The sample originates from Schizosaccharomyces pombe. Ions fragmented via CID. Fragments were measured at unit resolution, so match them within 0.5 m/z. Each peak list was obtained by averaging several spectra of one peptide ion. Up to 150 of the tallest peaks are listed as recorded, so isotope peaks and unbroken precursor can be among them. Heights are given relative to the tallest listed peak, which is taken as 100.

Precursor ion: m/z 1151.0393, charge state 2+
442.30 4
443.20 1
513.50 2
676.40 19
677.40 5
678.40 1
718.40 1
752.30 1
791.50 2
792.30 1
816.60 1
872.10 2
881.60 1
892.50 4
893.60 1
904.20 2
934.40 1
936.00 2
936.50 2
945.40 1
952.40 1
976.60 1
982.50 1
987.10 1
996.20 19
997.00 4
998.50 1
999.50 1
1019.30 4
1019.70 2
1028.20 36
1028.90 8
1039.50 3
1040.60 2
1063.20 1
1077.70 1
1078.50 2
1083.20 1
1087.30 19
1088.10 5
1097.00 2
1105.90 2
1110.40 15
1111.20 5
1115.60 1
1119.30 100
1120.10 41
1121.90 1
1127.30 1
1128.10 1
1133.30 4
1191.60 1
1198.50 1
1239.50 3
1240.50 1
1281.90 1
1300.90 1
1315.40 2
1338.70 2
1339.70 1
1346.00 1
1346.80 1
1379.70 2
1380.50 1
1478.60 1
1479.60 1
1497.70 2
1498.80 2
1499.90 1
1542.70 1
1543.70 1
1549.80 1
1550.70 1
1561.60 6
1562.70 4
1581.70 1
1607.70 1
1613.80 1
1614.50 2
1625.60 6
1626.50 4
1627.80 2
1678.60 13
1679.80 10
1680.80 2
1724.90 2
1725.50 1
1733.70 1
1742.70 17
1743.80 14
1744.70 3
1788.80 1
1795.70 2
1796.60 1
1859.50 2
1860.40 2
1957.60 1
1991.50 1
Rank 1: M(+15.99)VPSKPM(+15.99)C(+57.02)VEAFTDYAPLGR
ID confidence: 99%
Alternatives: none close
Mods: oxidation on M1, oxidation on M7 and carbamidomethylation on C8 | Formula: C100H157N25O31S3 | Calculated mass: 2300.0639 Da | Intensity explained: 31% | Cleavages seen: 11 of 19 | Residues the ladder does not order: M1-V2, P3-S4, P6-M7, C8-V9, T13-D14, P17-R20
Marked peaks: y4 (442.30) | y5 +A (513.50) | y6 +Y (676.40) | y8 +TD (892.50) | y9 +F (1039.50) | y10 +A (1110.40) | y11 +E (1239.50) | y13 +C(+57.02)V (1498.80) | y15 +PM(+15.99) (1742.70) | y15++ (872.10) | y16++ +K (936.00) | y18++ +PS (1028.20) | b14 (1625.60) | y4 13C (443.20) | y6 13C (677.40) | y8 13C (893.60) | y9 13C (1040.60) | y11 13C (1240.50) | y13 13C (1499.90) | b14 13C (1626.50) | y15 13C (1743.80)